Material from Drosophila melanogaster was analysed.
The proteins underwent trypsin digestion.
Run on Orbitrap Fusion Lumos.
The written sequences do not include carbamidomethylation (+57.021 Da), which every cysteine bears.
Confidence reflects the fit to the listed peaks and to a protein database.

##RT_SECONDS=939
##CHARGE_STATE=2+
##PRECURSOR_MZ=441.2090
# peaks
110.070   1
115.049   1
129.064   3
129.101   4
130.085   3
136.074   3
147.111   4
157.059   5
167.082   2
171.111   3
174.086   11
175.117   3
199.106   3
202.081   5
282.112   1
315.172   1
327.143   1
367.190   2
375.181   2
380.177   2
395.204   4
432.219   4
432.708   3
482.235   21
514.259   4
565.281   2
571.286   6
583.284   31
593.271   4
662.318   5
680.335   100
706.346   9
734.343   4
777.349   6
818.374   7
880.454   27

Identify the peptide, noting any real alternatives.
NSPTSGYR
Probability correct: 99%
Other candidates: -

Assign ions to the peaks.
136.074,immonium Y
171.111,PT-28 internal
174.086,a(2)
175.117,y(1)
199.106,PT internal
202.081,b(2)
282.112,b(3)-17
375.181,y(7)-18^2
395.204,y(3)
482.235,y(4)
565.281,y(5)-18
583.284,y(5)
662.318,y(6)-18
680.335,y(6)

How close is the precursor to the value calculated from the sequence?
-0.5 ppm, based on a calculated m/z of 441.2092.

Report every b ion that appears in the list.
b2.